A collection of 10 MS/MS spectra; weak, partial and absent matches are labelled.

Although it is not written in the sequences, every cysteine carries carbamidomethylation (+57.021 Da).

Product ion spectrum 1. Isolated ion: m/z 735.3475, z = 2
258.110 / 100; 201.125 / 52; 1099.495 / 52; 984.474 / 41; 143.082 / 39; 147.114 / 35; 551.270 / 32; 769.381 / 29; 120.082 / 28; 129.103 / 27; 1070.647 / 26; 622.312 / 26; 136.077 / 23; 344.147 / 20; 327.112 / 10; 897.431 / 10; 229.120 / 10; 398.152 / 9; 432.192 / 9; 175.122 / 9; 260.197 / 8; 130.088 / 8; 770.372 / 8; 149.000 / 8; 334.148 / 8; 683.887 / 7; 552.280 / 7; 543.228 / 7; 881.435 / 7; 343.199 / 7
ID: AADLDSQFACMLK (99%)
Elemental formula: C62H100N16O21S2; Mass error: +7.8 ppm; Cleavages seen: 10 of 12; Precursor neutral mass: 1468.680 Da
What each peak is:
147.11 y1
260.20 y2
551.27 y4
622.31 y5
769.38 y6
897.43 y7
984.47 y8
1099.50 y9
143.08 b2
258.11 b3
129.10 y1-H2O
130.09 y1-NH3
201.13 int DL-CO
229.12 int DL
344.15 int DLD
120.08 imm. F

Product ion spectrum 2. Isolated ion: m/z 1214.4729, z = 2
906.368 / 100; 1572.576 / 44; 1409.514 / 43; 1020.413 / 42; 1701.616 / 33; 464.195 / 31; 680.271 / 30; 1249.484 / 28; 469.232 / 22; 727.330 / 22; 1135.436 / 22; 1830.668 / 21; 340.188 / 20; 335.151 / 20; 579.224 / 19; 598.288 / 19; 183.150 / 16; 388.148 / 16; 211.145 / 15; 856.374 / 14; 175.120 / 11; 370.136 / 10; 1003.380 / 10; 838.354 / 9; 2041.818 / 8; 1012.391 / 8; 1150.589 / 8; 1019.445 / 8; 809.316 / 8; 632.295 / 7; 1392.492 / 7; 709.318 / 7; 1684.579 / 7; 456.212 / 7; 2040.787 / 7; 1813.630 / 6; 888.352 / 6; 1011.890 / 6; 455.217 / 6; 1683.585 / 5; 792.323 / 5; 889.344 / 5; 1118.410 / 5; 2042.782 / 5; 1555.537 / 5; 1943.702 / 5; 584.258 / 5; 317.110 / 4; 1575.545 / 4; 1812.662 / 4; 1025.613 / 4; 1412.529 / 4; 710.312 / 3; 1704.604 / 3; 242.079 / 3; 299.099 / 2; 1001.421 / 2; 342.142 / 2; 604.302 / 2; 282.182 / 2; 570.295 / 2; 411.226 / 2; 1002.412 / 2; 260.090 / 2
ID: AGGSDPLEEYCNDNPETDECR (99%)
Elemental formula: C95H142N28O43S2; Mass error: +3.5 ppm; Cleavages seen: 15 of 20; Precursor neutral mass: 2426.931 Da
What each peak is:
175.12 y1
335.15 y2
464.20 y3
579.22 y4
680.27 y5
809.32 y6
906.37 y7
1020.41 y8
1135.44 y9
1249.48 y10
1409.51 y11
1572.58 y12
1701.62 y13
1830.67 y14
2040.79 y16
388.15 b5
598.29 b7
727.33 b8
856.37 b9
1019.45 b10
888.35 y7-H2O
889.34 y7-NH3
1003.38 y8-NH3
1118.41 y9-NH3
1392.49 y11-NH3
1555.54 y12-NH3
1684.58 y13-NH3
1812.66 y14-H2O
1813.63 y14-NH3
1011.89 y16-H2O 2+
1012.39 y16-NH3 2+
370.14 b5-H2O
709.32 b8-H2O
838.35 b9-H2O
1001.42 b10-H2O
570.30 a7
183.15 int PL-CO
211.15 int PL
242.08 int GSD-H2O
260.09 int GSD
317.11 int GGSD
340.19 int PLE
455.22 int DPLE
469.23 int PLEE
632.30 int PLEEY
792.32 int PLEEYC

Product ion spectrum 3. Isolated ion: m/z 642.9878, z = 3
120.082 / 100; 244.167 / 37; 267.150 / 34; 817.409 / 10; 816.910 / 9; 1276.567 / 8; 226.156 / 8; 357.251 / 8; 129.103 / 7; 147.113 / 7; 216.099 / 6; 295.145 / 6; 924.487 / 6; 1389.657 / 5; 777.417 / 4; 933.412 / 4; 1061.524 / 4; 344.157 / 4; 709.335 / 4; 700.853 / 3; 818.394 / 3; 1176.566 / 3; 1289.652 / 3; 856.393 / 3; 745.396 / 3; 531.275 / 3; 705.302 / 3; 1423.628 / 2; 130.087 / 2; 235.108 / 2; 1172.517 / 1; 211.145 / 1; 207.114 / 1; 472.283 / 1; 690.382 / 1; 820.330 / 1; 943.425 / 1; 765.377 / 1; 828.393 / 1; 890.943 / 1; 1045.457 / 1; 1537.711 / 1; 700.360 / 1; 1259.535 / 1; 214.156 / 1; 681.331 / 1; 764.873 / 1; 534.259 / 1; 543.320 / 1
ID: FFSQQLDHFSFADLPK (99%)
Elemental formula: C92H127N21O25; Mass error: +5.4 ppm; Cleavages seen: 12 of 15; Precursor neutral mass: 1925.942 Da
What each peak is:
147.11 y1
244.17 y2
357.25 y3
472.28 y4
543.32 y5
690.38 y6
777.42 y7
924.49 y8
531.28 y9 2+
1176.57 y10
1289.65 y11
816.91 y14 2+
295.15 b2
129.10 y1-H2O
130.09 y1-NH3
226.16 y2-H2O
700.36 y12-H2O 2+
700.85 y12-NH3 2+
764.87 y13-NH3 2+
267.15 a2
207.11 int FS-CO
211.15 int LP
216.10 int SQ
235.11 int FS
344.16 int SQQ
120.08 imm. F
765.38 y13-NH3 2+ iso1
817.41 y14 2+ iso1

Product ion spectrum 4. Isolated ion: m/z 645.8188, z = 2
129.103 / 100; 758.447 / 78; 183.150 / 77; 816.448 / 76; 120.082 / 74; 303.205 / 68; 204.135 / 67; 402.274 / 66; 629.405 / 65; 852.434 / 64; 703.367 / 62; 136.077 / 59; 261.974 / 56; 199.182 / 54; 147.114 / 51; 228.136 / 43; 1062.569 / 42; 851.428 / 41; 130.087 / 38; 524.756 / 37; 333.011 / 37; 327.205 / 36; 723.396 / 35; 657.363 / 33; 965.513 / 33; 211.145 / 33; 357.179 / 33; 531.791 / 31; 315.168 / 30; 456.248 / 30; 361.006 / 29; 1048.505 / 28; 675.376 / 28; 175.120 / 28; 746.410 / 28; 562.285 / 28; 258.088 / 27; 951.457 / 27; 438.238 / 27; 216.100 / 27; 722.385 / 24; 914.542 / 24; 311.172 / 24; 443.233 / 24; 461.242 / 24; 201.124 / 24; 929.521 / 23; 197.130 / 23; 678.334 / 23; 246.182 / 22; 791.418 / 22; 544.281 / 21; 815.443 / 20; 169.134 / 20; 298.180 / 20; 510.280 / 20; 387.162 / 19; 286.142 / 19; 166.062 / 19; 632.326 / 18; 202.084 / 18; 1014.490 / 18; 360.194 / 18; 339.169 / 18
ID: [+42.0106]-SIPCLTEETAK (90%)
Elemental formula: C54H91N13O21S; Mass error: +4.4 ppm; Cleavages seen: 5 of 10; Precursor neutral mass: 1289.623 Da
What each peak is:
147.11 y1
678.33 y6
791.42 y7
951.46 y8
1048.51 y9
524.76 y9 2+
129.10 y1-H2O
130.09 y1-NH3
201.12 y2-NH3

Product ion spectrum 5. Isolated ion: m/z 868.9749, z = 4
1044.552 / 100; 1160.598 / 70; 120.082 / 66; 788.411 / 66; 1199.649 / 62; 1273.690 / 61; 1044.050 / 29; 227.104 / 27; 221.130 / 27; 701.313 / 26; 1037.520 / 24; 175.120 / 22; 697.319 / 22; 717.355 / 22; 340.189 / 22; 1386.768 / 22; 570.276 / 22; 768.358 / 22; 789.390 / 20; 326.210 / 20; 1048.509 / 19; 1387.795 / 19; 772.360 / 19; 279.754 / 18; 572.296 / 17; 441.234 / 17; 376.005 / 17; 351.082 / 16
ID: TFSGNRPSLSLLLPELTAYNVGQLLAIYEHR (60%)
Precursor neutral mass: 3471.870 Da
What each peak is:
175.12 y1
717.36 y5
788.41 y6
1199.65 y10
1044.05 y18 2+
1160.60 b11
1273.69 b12
1386.77 b13
572.30 b11-NH3 2+
221.13 a2
227.10 int PE
340.19 int LPE
441.23 int PELT
120.08 imm. F

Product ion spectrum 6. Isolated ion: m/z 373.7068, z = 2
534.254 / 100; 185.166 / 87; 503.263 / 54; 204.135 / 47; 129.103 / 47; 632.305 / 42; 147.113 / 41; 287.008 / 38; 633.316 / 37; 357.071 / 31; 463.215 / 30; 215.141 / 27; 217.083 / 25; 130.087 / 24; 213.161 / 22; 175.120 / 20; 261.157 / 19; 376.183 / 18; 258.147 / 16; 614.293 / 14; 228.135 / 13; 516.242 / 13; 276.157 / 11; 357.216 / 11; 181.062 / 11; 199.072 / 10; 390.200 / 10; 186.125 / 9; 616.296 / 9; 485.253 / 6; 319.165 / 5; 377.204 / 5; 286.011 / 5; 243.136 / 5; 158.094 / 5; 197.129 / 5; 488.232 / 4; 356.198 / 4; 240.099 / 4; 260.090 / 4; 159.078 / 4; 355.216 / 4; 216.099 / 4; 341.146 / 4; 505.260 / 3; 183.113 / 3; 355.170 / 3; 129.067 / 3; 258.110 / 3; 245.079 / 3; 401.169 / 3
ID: IVASGDGK (99%)
Elemental formula: C31H55N9O12; Mass error: +2.7 ppm; Cleavages seen: 7 of 7; Precursor neutral mass: 745.399 Da
What each peak is:
147.11 y1
204.14 y2
319.17 y3
376.18 y4
463.22 y5
534.25 y6
633.32 y7
213.16 b2
129.10 y1-H2O
130.09 y1-NH3
186.13 y2-H2O
516.24 y6-H2O
616.30 y7-NH3
185.17 a2
159.08 int AS
216.10 int ASG
258.15 int VAS
260.09 int SGD

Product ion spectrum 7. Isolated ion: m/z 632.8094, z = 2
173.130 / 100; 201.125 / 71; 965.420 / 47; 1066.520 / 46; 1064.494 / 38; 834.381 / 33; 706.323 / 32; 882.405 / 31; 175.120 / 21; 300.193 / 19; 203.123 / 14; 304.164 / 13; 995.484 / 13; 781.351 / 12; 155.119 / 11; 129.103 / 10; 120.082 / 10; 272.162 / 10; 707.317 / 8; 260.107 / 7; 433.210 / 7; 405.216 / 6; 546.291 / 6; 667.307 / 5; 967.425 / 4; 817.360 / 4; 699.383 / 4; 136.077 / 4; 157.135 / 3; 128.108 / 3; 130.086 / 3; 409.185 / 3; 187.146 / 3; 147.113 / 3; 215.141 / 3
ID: SIVMQCLEER (99%)
Elemental formula: C51H89N15O18S2; Mass error: +7.2 ppm; Cleavages seen: 8 of 9; Precursor neutral mass: 1263.604 Da
What each peak is:
175.12 y1
304.16 y2
433.21 y3
546.29 y4
706.32 y5
834.38 y6
965.42 y7
1064.49 y8
201.13 b2
300.19 b3
817.36 y6-NH3
409.19 y6-NH3 2+
173.13 a2
260.11 int MQ

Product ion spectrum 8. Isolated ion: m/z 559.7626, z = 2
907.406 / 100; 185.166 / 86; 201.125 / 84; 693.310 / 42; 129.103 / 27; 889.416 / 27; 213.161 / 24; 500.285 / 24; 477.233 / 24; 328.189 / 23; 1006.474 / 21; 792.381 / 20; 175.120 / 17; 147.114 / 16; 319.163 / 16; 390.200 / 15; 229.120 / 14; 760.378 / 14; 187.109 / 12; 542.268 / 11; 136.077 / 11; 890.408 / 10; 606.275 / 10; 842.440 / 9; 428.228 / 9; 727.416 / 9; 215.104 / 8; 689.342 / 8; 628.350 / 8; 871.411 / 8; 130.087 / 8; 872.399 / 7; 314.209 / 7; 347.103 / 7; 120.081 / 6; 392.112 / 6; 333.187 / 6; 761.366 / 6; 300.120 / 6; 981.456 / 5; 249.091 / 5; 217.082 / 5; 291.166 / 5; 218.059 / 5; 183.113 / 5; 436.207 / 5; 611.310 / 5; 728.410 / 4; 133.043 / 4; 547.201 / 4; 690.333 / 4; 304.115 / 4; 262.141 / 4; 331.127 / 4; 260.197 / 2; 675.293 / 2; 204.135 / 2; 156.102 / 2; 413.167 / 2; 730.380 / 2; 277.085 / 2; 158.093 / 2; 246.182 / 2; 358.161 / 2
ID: M[+15.9949]EDVQPIDR (90%)
Elemental formula: C45H75N13O18S; Mass error: +2.9 ppm; Cleavages seen: 5 of 8; Precursor neutral mass: 1117.511 Da
What each peak is:
175.12 y1
500.29 y4
628.35 y5
727.42 y6
842.44 y7
277.09 b2
392.11 b3
158.09 y1-NH3
611.31 y5-NH3
477.23 y8-H2O 2+
249.09 a2

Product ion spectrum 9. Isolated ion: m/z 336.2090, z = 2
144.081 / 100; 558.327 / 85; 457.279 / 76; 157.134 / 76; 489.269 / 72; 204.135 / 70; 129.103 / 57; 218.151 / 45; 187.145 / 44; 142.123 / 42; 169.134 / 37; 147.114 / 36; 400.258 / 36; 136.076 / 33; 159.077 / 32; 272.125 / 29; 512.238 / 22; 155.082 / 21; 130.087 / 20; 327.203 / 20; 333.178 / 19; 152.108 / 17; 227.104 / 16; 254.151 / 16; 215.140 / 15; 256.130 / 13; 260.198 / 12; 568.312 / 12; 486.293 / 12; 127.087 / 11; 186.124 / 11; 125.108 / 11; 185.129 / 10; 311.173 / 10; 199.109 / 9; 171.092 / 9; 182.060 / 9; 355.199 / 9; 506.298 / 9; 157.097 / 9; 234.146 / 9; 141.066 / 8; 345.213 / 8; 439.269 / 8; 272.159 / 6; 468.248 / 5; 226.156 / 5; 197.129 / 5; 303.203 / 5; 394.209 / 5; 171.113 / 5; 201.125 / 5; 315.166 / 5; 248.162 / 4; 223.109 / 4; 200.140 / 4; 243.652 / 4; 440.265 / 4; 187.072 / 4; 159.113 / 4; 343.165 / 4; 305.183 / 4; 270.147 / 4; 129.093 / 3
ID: ITGPVGK (50%) / LTGPVGK (50%)
These differ only by I and L, which have the same mass.
Precursor neutral mass: 670.403 Da
What each peak is (first sequence):
147.11 y1
204.14 y2
303.20 y3
400.26 y4
457.28 y5
558.33 y6
215.14 b2
272.16 b3
129.10 y1-H2O
130.09 y1-NH3
186.12 y2-H2O
197.13 b2-H2O
254.15 b3-H2O
187.15 a2
327.20 prec-H2O 2+
256.13 int TGP
311.17 int GPVG
355.20 int TGPV

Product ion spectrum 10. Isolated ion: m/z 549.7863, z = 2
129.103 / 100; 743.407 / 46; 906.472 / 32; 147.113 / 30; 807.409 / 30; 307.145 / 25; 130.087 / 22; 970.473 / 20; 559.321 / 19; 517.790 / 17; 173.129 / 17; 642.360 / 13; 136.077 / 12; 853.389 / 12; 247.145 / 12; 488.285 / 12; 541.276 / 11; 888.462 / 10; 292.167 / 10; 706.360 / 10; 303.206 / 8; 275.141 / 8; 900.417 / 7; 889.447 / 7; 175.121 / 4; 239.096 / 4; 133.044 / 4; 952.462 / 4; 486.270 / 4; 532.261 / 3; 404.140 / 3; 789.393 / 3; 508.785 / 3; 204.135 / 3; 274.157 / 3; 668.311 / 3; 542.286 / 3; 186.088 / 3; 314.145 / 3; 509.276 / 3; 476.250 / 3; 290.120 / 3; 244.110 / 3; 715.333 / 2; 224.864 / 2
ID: KYTM[+15.9949]AGQGVK (99%)
Elemental formula: C47H79N13O15S; Mass error: +3.7 ppm; Cleavages seen: 9 of 9; Precursor neutral mass: 1097.558 Da
What each peak is:
147.11 y1
303.21 y3
488.29 y5
559.32 y6
706.36 y7
807.41 y8
970.47 y9
292.17 b2
668.31 b6
853.39 b8
952.46 b9
129.10 y1-H2O
130.09 y1-NH3
642.36 y7-CH4SO
743.41 y8-CH4SO
789.39 y8-H2O
906.47 y9-CH4SO
274.16 b2-H2O
275.14 b2-NH3
476.25 b4-CH4SO
888.46 b9-CH4SO
517.79 prec-CH4SO 2+
541.28 prec-NH3 2+
314.15 int AGQG
136.08 imm. Y

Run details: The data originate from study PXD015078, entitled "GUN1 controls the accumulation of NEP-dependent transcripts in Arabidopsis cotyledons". Organism: Arabidopsis thaliana. Digestion protease: trypsin. Instrument = Q Exactive.